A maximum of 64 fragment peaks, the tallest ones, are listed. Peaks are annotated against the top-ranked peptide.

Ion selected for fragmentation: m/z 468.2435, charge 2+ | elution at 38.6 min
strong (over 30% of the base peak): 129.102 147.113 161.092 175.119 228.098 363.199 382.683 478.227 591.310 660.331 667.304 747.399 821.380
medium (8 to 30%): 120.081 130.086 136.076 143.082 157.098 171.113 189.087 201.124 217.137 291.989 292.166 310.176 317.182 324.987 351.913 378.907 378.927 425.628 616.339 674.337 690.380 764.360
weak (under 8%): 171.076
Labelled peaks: y1 at 175.119 | y3 at 363.199 | y4 at 478.227 | y5 at 591.310 | y6 at 690.380 | y7 at 747.399 | b2 at 189.087 | b7 at 674.337 | b2-H2O at 171.076 | b3-H2O at 228.098 | a2 at 161.092
Ranking:
* STGVLDTSR - confident, 99%
Modified residues: none; Chemical formula: C37H66N12O16; Monoisotopic mass: 934.4720 Da; Precursor error: +0.5 ppm; Cleavages seen: 7 of 8; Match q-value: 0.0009; Protein match: Triple functional domain protein (TRIO, O75962); Position in protein: 3057-3065; Order taken from the database: S1-T2

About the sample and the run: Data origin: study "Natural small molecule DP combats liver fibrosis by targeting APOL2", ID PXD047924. Source organism: Homo sapiens. Proteins were proteolysed with trypsin. Instrument: Q Exactive (fragmentation by HCD).